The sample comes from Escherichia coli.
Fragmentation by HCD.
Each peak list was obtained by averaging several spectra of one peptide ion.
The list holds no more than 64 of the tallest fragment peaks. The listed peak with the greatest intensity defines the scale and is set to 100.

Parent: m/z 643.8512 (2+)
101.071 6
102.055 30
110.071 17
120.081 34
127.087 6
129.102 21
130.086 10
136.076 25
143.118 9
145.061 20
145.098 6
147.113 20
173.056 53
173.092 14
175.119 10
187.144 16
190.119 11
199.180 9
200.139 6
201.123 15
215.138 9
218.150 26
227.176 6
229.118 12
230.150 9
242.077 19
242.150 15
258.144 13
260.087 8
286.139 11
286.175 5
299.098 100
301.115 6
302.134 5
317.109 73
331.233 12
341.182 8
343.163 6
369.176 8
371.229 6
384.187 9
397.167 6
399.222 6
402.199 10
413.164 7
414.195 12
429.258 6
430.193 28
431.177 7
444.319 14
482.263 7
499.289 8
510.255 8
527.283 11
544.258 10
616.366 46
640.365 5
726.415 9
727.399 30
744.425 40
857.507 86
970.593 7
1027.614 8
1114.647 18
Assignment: [+43.0058]-ESGIIQGDLIAK
Confidence in the match: very high
Matched intensity: 75%
Cleavages seen: 10 of 11
Protein match: D-galactose/methyl-galactoside binding periplasmic protein MglB (mglB, P0AEE5)
Protein's organism: Escherichia coli
Labelled peaks: immonium Q = 101.07 | immonium E = 102.06 | y_1-H2O = 129.10 | y_1-NH3 = 130.09 | a_1 = 145.06 | y_1 = 147.11 | b_1 = 173.06 | internal-II-CO = 199.18 | y_2-H2O = 200.14 | y_2-NH3 = 201.12 | y_2 = 218.15 | internal-II = 227.18 | internal-DL = 229.12 | b_2-H2O = 242.08 | internal-IQ = 242.15 | internal-SGI = 258.14 | b_2 = 260.09 | internal-GDL = 286.14 | b_3-H2O = 299.10 | internal-QGD = 301.12 | b_3 = 317.11 | y_3 = 331.23 | internal-SGII = 371.23 | internal-GDLI = 399.22 | a_4 = 402.20 | internal-IQGD = 414.20 | y_8 2+ = 429.26 | b_4 = 430.19 | y_4 = 444.32 | y_6 = 616.37 | y_7-H2O = 726.42 | y_7-NH3 = 727.40 | y_7 = 744.43 | y_8 = 857.51 | y_9 = 970.59 | y_10 = 1027.61 | y_11 = 1114.65